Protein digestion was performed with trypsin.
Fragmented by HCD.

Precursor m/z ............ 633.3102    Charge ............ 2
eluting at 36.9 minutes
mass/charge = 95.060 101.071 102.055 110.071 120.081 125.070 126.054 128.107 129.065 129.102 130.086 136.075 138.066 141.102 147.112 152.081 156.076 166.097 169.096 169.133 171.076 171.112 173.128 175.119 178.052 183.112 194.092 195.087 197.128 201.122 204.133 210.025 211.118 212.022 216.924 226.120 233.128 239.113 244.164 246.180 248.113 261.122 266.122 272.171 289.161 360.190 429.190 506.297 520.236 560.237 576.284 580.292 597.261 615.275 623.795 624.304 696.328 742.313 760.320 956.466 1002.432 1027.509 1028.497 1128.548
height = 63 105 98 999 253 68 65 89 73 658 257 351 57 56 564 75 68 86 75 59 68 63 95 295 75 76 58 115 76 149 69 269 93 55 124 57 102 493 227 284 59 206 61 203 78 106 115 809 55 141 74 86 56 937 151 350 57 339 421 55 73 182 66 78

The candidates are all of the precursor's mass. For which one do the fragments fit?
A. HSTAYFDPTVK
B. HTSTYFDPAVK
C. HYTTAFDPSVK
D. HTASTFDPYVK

The answer is D.

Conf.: 0.99
What each peak is:
| m/z | ion |
|---|---|
| 110.071 | H immonium |
| 120.081 | F immonium |
| 129.102 | y1-H2O |
| 130.086 | y1-NH3 |
| 136.075 | Y immonium |
| 147.112 | y1 |
| 211.118 | a2 |
| 233.128 | internal PY-CO |
| 239.113 | b2 |
| 246.180 | y2 |
| 261.122 | internal PY |
| 360.190 | internal PYV |
| 429.190 | b8++ |
| 506.297 | y4 |
| 624.304 | precursor-H2O++ |
| 742.313 | b7-H2O |
| 760.320 | b7 |
| 956.466 | y8 |
| 1002.432 | b9-H2O |
| 1027.509 | y9 |
| 1128.548 | y10 |